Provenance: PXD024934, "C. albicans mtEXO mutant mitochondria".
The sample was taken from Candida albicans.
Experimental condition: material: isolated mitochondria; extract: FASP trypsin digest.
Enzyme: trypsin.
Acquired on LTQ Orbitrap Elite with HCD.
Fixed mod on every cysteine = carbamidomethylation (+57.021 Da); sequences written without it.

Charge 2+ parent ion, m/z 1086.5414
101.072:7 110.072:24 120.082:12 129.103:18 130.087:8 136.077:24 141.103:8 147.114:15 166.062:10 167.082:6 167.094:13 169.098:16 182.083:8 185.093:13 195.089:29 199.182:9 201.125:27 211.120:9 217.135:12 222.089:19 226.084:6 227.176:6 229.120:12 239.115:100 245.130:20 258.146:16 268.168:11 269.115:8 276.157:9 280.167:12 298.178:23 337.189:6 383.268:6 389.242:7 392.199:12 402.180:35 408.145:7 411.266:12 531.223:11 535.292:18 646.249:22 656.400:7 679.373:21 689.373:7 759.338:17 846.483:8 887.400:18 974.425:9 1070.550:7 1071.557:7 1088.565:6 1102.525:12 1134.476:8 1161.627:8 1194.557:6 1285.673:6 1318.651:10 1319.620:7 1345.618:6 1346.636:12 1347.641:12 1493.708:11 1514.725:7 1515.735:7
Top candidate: THYEDLQSKPFFPSLLSY (secure, 99%)
PTMs: none
Error: +4.9 ppm
Explained intensity: 67%
Organism: Candida albicans
Precursor neutral mass: 2171.068 Da
Cleavage: one end was not made by the enzyme
Residues the ladder does not order: T1-H2, P10-F11, P13-L16
Ions assigned: 239.115 b2, 402.180 b3, 201.125 int. SL, 110.072 imm H, 136.077 imm Y, 298.178 int. PSL, 646.249 b5, 679.373 y6, 245.130 int. PF, 887.400 b7, 759.338 b6, 185.093 int. PS, 120.082 imm F, 1347.641 b11 isotope, 1346.636 b11, 1102.525 b9, 229.120 int. DL, 280.167 int. PSL-18, 217.135 int. PF-28, 411.266 int. PSLL, 392.199 int. PFF, 531.223 b4, 1493.708 b12, 1318.651 a11, 974.425 b8, 199.182 int. LL-28, 211.120 a2, 269.115 y2, 182.083 y1, 408.145 int. YED, 1071.557 y9 isotope, 1070.550 y9, 689.373 int. PFFPSL, 101.072 imm Q, 227.176 int. LL, 1285.673 y11, 167.082 int. PS-18